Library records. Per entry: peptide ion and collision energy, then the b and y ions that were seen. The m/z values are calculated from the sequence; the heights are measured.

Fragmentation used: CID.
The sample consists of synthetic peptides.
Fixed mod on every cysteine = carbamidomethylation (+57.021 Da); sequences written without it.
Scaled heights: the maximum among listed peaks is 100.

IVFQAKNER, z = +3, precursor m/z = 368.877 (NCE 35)
175.119 1 y1
209.606 1 y3 2+
213.160 7 b2
273.653 1 y4 2+
304.162 1 y2
309.172 1 y5 2+
344.213 1 b6 2+
360.228 1 b3
373.201 1 y6 2+
401.235 1 b7 2+
418.204 1 y3
446.735 100 y7 2+
465.756 1 b8 2+
488.287 1 b4
496.270 17 y8 2+
546.299 1 y4
559.324 1 b5
617.337 1 y5
687.419 1 b6
745.395 1 y6
801.462 1 b7

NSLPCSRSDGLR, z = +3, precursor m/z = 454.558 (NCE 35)
173.116 1 y3 2+
175.119 1 y1
202.082 5 b2
274.145 1 y5 2+
288.203 1 y2
315.166 12 b3
345.224 1 y3
352.196 1 y6 2+
395.712 1 y7 2+
408.195 1 b7 2+
412.219 1 b4
460.251 1 y4
475.727 1 y8 2+
509.225 1 b9 2+
524.254 100 y9 2+
537.735 1 b10 2+
547.283 1 y5
580.796 33 y10 2+
594.277 1 b11 2+
624.312 6 y11 2+
659.282 1 b6
703.385 1 y6
902.415 1 b8

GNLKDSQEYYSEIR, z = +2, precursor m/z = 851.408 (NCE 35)
285.156 4 b3
288.203 15 y2
372.188 1 b7 2+
413.251 2 b4
417.246 4 y3
480.227 1 y7 2+
504.278 20 y4
518.241 1 b9 2+
528.278 17 b5
544.256 1 y8 2+
615.310 5 b6
643.288 1 b11 2+
645.286 1 y10 2+
667.341 30 y5
707.810 1 b12 2+
709.333 50 y11 2+
743.368 6 b7
765.875 22 y12 2+
822.897 3 y13 2+
830.404 44 y6
872.411 6 b8
959.447 38 y7
1035.474 8 b9
1087.505 22 y8
1174.537 66 y9
1198.537 9 b10
1285.570 3 b11
1289.564 100 y10
1414.612 11 b12
1417.659 14 y11
1527.696 5 b13
1530.743 1 y12

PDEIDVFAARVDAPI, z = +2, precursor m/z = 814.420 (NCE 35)
229.155 7 y2
300.192 12 y3
342.130 13 b3
371.216 2 y7 2+
415.219 2 y4
455.214 13 b4
480.269 1 y9 2+
514.287 5 y5
557.780 5 b10 2+
570.241 27 b5
587.317 1 y11 2+
607.314 3 b11 2+
643.859 2 y12 2+
664.828 18 b12 2+
669.309 22 b6
670.388 31 y6
700.346 14 b13 2+
708.380 1 y13 2+
741.425 29 y7
748.873 21 b14 2+
816.377 1 b7
887.415 8 b8
958.452 9 b9
959.531 72 y9
1058.599 31 y10
1114.553 22 b10
1173.626 30 y11
1213.621 16 b11
1286.710 7 y12
1328.648 44 b12
1399.685 100 b13
1415.753 3 y13
1496.738 1 b14
1530.780 1 y14

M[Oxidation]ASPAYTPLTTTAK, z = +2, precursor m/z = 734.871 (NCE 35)
219.080 15 b2
306.112 19 b3
319.198 1 y3
366.219 1 y7 2+
403.165 1 b4
416.742 1 y8 2+
420.245 3 y4
474.202 6 b5
498.274 1 y9 2+
521.293 4 y5
533.793 1 y10 2+
634.377 1 y6
637.265 15 b6
661.354 1 y13 2+
731.430 1 y7
738.313 3 b7
832.477 37 y8
835.365 1 b8
948.450 1 b9
995.541 28 y9
1049.497 1 b10
1066.578 4 y10
1150.545 1 b11
1163.631 100 y11
1250.663 13 y12
1251.593 9 b12
1321.700 1 y13
1322.630 1 b13

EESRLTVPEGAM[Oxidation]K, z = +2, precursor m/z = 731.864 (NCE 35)
259.092 2 b2
294.148 6 y2
324.655 2 y6 2+
346.124 4 b3
365.185 3 y3
374.189 3 y7 2+
408.217 3 b7 2+
422.207 17 y4
481.255 4 y9 2+
502.226 10 b4
521.264 4 b9 2+
551.249 6 y5
559.305 8 y10 2+
585.293 37 b11 2+
602.821 40 y11 2+
615.310 8 b5
648.302 80 y6
658.811 21 b12 2+
667.343 100 y12 2+
716.357 17 b6
747.371 8 y7
815.426 90 b7
848.418 3 y8
912.479 5 b8
961.502 4 y9
1041.521 28 b9
1098.543 3 b10
1117.603 1 y10
1169.580 11 b11
1316.615 8 b12
1333.678 1 y12

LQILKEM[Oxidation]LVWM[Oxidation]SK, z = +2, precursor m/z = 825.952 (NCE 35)
234.145 2 y2
242.150 21 b2
355.234 43 b3
363.231 5 b6 2+
381.180 24 y3
390.210 1 y6 2+
468.318 19 b4
493.291 6 b8 2+
528.249 3 y8 2+
542.825 2 b9 2+
567.260 100 y4
592.296 20 y9 2+
596.413 8 b5
648.838 15 y10 2+
666.328 40 y5
705.380 53 y11 2+
709.383 11 b11 2+
725.456 29 b6
752.899 20 b12 2+
769.409 28 y12 2+
779.412 37 y6
872.491 14 b7
926.447 26 y7
985.575 26 b8
1055.490 71 y8
1084.643 84 b9
1183.585 51 y9
1270.723 34 b10
1296.669 32 y10
1409.753 16 y11
1417.758 13 b11
1504.790 2 b12

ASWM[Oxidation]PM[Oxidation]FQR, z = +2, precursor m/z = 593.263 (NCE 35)
159.076 1 b2
175.119 1 y1
299.144 1 y4 2+
303.178 2 y2
345.156 6 b3
347.671 1 y5 2+
421.188 6 y6 2+
450.246 4 y3
492.191 28 b4
514.228 53 y7 2+
557.744 5 y8 2+
694.334 100 y5
736.279 3 b6
841.370 18 y6
883.348 2 b7
1011.406 4 b8
1027.449 2 y7
1114.481 1 y8

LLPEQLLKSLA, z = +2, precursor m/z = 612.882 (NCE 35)
203.139 1 y2
227.175 5 b2
266.179 1 y5 2+
290.171 2 y3
324.228 1 b3
418.266 7 y4
451.271 1 y8 2+
453.271 1 b4
468.300 5 b8 2+
499.798 100 y9 2+
511.816 21 b9 2+
531.350 3 y5
556.340 2 y10 2+
568.358 26 b10 2+
581.329 9 b5
644.434 1 y6
694.413 7 b6
772.493 2 y7
807.497 12 b7
901.535 1 y8
935.592 11 b8
998.588 14 y9
1022.624 15 b9
1111.672 1 y10
1135.708 1 b10

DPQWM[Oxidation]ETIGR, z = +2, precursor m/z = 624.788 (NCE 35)
175.119 1 y1
213.087 2 b2
232.140 33 y2
288.161 1 y5 2+
341.146 15 b3
345.224 24 y3
361.679 4 y6 2+
446.272 35 y4
454.718 3 y7 2+
518.748 45 y8 2+
527.225 27 b4
567.274 92 y9 2+
575.315 44 y5
674.260 18 b5
722.350 80 y6
803.303 14 b6
904.351 12 b7
908.429 100 y7
1017.435 17 b8
1036.488 17 y8
1074.456 6 b9
1133.541 1 y9

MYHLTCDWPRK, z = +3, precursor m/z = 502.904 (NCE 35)
147.113 1 y1
152.111 1 y2 2+
273.131 1 b4 2+
293.677 26 y4 2+
295.111 5 b2
303.214 1 y2
323.655 1 b5 2+
351.190 1 y5 2+
400.267 16 y3
403.670 1 b6 2+
431.205 3 y6 2+
432.170 10 b3
461.183 2 b7 2+
481.729 15 y7 2+
538.271 20 y8 2+
545.254 3 b4
554.223 2 b8 2+
586.346 11 y4
602.749 1 b9 2+
606.801 100 y9 2+
646.302 2 b5
680.800 2 b10 2+
688.332 36 y10 2+
701.373 2 y5
806.332 1 b6
861.404 1 y6
921.359 13 b7
962.451 2 y7
1075.535 1 y8
1107.439 1 b8

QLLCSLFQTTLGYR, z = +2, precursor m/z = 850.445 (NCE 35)
242.150 1 b2
338.182 16 y2
355.234 14 b3
395.204 45 y3
493.259 5 y8 2+
508.288 25 y4
515.265 5 b4
593.317 2 y10 2+
602.297 8 b5
609.336 37 y5
673.332 11 y11 2+
710.383 57 y6
715.381 30 b6
729.874 14 y12 2+
786.416 18 y13 2+
838.442 58 y7
862.449 8 b7
985.510 100 y8
990.508 15 b8
1091.555 8 b9
1098.594 26 y9
1185.626 40 y10
1192.603 5 b10
1305.687 13 b11
1345.657 39 y11
1362.709 6 b12
1458.741 18 y12
1525.772 9 b13
1571.825 4 y13

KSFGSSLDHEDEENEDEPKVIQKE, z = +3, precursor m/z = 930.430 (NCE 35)
254.132 1 b5 2+
259.153 1 y4 2+
276.155 5 y2
354.190 1 b7 2+
363.203 1 b3
404.214 4 y3
420.224 1 b4
421.261 2 y7 2+
480.233 2 b9 2+
485.782 2 y8 2+
507.256 2 b5
517.298 11 y4
543.295 3 y9 2+
544.754 3 b10 2+
594.288 2 b6
602.267 11 b11 2+
607.817 2 y10 2+
616.366 7 y5
664.838 4 y11 2+
666.789 5 b12 2+
707.372 5 b7
729.360 5 y12 2+
731.310 9 b13 2+
744.461 3 y6
788.332 8 b14 2+
793.881 12 y13 2+
822.399 31 b8
841.514 51 y7
851.394 8 y14 2+
852.853 18 b15 2+
910.366 35 b16 2+
915.916 2 y15 2+
959.458 8 b9
970.557 25 y8
974.888 69 b17 2+
984.445 56 y16 2+
1023.414 4 b18 2+
1041.958 12 y17 2+
1085.584 18 y9
1087.461 16 b19 2+
1088.501 13 b10
1098.501 5 y18 2+
1136.996 30 b20 2+
1142.017 6 y19 2+
1185.533 21 y20 2+
1193.538 68 b21 2+
1203.528 17 b11
1214.043 27 y21 2+
1214.626 27 y10
1257.567 100 b22 2+
1287.578 22 y22 2+
1328.669 8 y11
1331.094 41 y23 2+
1332.570 30 b12
1457.712 5 y12
1461.613 6 b13
1575.656 1 b14
1586.754 4 y13
1701.781 2 y14
1704.698 2 b15
1819.725 5 b16
1830.824 1 y15
1948.768 6 b17
1967.883 1 y16

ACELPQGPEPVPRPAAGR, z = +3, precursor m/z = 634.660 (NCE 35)
187.611 1 y4 2+
232.075 7 b2
232.140 7 y2
303.178 1 y3
314.188 1 y6 2+
361.118 8 b3
362.714 2 y7 2+
374.215 1 y4
412.248 1 y8 2+
460.775 2 y9 2+
471.267 1 y5
474.202 16 b4
525.296 1 y10 2+
571.254 1 b5
573.823 5 y11 2+
602.333 6 y12 2+
666.363 2 y13 2+
699.313 2 b6
714.889 100 y14 2+
724.421 1 y7
756.334 1 b7
764.882 1 b14 2+
771.431 13 y15 2+
835.920 21 b16 2+
835.952 21 y16 2+
853.387 1 b8
864.430 1 b17 2+
915.968 1 y17 2+
920.542 1 y9
982.430 1 b9
1049.585 1 y10
1178.551 1 b11